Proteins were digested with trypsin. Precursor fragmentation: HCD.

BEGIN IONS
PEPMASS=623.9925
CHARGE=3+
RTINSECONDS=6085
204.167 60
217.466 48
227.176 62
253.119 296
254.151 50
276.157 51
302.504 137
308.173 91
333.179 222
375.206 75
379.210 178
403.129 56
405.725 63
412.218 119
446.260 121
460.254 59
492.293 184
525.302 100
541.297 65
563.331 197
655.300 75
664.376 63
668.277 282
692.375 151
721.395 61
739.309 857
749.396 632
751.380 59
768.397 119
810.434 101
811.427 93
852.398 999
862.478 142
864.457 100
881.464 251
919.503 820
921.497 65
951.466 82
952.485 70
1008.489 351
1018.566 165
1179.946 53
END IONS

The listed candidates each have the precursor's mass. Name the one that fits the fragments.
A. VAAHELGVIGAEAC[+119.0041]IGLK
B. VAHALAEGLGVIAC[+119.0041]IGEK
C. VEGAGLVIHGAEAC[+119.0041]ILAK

Answer: B

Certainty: 0.90
Peak annotations: 276.157: y2; 308.173: b3; 333.179: y3; 375.206: b8++; 379.210: b4; 446.260: y4; 460.254: b10++; 492.293: b5; 563.331: b6; 664.376: a7; 668.277: y5; 692.375: b7; 739.309: y6; 749.396: b8; 852.398: y7; 862.478: b9; 919.503: b10; 951.466: y8; 1008.489: y9; 1018.566: b11